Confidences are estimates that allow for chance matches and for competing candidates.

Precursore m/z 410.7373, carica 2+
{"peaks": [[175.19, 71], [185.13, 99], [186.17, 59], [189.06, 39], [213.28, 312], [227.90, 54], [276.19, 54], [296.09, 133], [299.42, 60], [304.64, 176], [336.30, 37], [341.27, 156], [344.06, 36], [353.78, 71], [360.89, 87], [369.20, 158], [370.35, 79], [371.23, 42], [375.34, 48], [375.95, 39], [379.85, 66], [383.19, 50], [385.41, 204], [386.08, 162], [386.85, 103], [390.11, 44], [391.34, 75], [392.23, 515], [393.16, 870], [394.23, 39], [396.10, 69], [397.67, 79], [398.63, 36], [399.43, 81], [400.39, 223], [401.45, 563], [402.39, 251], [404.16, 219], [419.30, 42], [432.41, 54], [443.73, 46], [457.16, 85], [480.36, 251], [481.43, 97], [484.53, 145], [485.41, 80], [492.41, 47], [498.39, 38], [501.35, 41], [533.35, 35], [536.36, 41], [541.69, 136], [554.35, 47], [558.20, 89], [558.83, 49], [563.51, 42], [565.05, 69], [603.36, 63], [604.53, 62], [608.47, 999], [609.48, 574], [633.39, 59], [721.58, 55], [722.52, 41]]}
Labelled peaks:
y1: 175.19
y4: 480.36
y5: 608.47
y6: 721.58
b2: 213.28
b3: 341.27
y3-H2O: 391.34
a2: 185.13
p-H2O++: 401.45
y4 13C: 481.43
Peptide call: VIQAFSR
Confidence: 90%
PTMs: none; Elemental formula: C37H61N11O10; Theoretical neutral mass: 819.4603 Da; Bonds covered: 4 of 6; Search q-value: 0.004; Observed mass: 819.460 Da

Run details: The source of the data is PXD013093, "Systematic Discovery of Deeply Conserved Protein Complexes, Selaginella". Taxonomy: Selaginella moellendorffii. Sample details: run type: fraction series; material: green tissue; extract: native protein extract, size exclusion chromatography; fraction: SEC fraction 40. The peptides result from digestion with trypsin. The mass spectrometer used for acquisition was Orbitrap Fusion Lumos. The fragment scans are low resolution (about ±0.5 m/z).